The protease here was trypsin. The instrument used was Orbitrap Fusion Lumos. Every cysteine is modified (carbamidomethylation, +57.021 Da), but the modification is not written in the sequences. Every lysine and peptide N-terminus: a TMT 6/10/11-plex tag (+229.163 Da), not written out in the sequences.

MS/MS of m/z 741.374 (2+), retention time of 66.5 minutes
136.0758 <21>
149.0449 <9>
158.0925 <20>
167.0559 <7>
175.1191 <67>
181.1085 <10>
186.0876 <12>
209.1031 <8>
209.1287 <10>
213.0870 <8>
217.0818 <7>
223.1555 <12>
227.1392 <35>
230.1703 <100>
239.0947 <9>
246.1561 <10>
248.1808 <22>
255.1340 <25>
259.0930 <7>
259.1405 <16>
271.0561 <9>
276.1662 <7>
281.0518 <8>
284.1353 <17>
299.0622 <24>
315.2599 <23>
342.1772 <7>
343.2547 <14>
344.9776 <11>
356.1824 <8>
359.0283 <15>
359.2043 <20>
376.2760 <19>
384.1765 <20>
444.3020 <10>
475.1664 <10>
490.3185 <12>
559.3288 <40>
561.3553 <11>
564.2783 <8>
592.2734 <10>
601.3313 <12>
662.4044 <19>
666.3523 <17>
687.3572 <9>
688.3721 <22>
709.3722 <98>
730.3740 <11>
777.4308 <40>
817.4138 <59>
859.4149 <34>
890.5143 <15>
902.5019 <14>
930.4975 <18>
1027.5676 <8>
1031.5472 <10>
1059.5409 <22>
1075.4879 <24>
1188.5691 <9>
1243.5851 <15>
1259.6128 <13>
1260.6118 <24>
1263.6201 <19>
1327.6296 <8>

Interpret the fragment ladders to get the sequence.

The precursor at m/z 741.374 with charge 2+ has a neutral mass of 1480.733 Da.

b series | from N-terminus | start H+ (1.007):
b1 343.2547: +342.2474 = L/I with the terminal +229.16
b2 444.3020: +101.0473 = T
b3 559.3288: +115.0268 = D
b4 688.3721: +129.0433 = E
b5 817.4138: +129.0417 = E
b6 930.4975: +113.0837 = L/I
b7 1059.5409: +129.0434 = E
What is left from the last b ion to MH+ less water: 404.19 = a gap of unknown composition

That gives LTDEELE<404.19>; these steps do not settle the rest. L = Leu or Ile.

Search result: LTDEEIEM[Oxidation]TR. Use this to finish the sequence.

404.19: M[Oxidation]TR, 404.184 by calculation
Calculated mass 1480.728 Da; observed 1480.733 Da.

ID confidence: firm, 99%
Annotated peaks:
  175.1191 y1
  276.1662 y2
  343.2547 b1
  444.3020 b2
  559.3288 b3
  688.3721 b4
  817.4138 b5
  930.4975 b6
  1059.5409 b7
  158.0925 y1-NH3
  259.1405 y2-NH3
  359.2043 y3-CH4SO
  601.3313 y5-CH4SO
  730.3740 y6-CH4SO
  859.4149 y7-CH4SO
  1075.4879 y9-CH4SO
  1188.5691 b8-H2O
  315.2599 a1
  902.5019 a6
  1031.5472 a7
  709.3722 prec-CH4SO^2
  475.1664 int. TDEE
  230.1703 tag ion